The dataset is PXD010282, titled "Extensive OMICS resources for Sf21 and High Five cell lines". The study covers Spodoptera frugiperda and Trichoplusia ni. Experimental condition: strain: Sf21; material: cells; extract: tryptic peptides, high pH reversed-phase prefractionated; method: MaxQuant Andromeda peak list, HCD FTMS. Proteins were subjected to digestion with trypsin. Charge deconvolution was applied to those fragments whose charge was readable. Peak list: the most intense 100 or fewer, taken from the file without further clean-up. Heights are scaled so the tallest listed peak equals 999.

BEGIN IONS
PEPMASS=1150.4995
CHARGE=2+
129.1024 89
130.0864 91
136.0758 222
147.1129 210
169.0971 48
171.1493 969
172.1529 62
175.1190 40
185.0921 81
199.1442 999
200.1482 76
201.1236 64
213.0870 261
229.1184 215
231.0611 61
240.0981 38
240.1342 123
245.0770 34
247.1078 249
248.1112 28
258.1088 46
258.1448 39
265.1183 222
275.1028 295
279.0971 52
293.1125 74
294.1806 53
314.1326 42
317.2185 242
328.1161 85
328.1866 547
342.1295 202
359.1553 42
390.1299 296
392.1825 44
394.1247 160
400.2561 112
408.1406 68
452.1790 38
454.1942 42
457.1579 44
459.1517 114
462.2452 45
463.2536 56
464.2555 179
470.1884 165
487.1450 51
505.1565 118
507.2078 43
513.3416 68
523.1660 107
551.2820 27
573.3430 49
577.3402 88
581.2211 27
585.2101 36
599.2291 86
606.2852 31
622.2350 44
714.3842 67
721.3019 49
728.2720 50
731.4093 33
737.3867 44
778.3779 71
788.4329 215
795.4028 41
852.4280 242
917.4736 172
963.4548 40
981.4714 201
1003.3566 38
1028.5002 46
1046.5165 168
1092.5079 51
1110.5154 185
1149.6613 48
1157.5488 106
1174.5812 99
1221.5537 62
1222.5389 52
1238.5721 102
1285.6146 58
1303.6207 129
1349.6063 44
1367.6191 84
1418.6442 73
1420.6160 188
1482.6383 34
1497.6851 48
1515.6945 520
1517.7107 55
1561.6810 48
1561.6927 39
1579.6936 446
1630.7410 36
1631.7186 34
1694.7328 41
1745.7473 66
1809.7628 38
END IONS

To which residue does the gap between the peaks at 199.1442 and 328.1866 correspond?
Peak-to-peak difference 129.0424; matches glutamate (E), residue mass 129.0426.

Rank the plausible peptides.
VVEYDDPDEQEEGW(+31.99)LM(+15.99)GIK
Est. probability: 0.90
Other contenders: n/a

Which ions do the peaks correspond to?
147.1129 y1, 317.2185 y3, 464.2555 y4, 577.3402 y5, 795.4028 y6, 852.4280 y7, 981.4714 y8, 1110.5154 y9, 1238.5721 y10, 1367.6191 y11, 1482.6383 y12, 1579.6936 y13, 1694.7328 y14, 1809.7628 y15, 199.1442 b2, 328.1866 b3, 606.2852 b5, 721.3019 b6, 129.1024 y1-H2O, 130.0864 y1-NH3, 400.2561 y4-CH4SO, 513.3416 y5-CH4SO, 731.4093 y6-CH4SO, 778.3779 y6-NH3, 788.4329 y7-CH4SO, 917.4736 y8-CH4SO, 963.4548 y8-H2O, 1046.5165 y9-CH4SO, 1092.5079 y9-H2O, 1174.5812 y10-CH4SO, 1221.5537 y10-NH3, 1303.6207 y11-CH4SO, 1349.6063 y11-H2O, 1418.6442 y12-CH4SO, 1515.6945 y13-CH4SO, 1561.6810 y13-H2O, 1745.7473 y15-CH4SO, 171.1493 a2, 185.0921 int. DP-CO, 201.1236 int. VE-CO, 213.0870 int. DP, 229.1184 int. VE, 231.0611 int. DD, 240.0981 int. EQ-H2O, 245.0770 int. DE, 258.1088 int. EQ, 265.1183 int. EY-CO, 275.1028 int. EY-H2O, 279.0971 int. YD, 293.1125 int. EY, 328.1161 int. DDP, 342.1295 int. PDE, 390.1299 int. EYD-H2O, 392.1825 int. VEY, 394.1247 int. YDD, 408.1406 int. EYD, 457.1579 int. DPDE, 470.1884 int. PDEQ, 507.2078 int. VEYD, 523.1660 int. EYDD, 599.2291 int. PDEQE, 728.2720 int. PDEQEE, 136.0758 imm(Y), 172.1529 a2 iso1, 200.1482 b2 iso1

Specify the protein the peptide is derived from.
Amphiphysin isoform X1 (LOC118268175, A0A9R0EB37, Spodoptera frugiperda), residues 441 to 459; the same sequence is also encoded elsewhere (other genes: 2).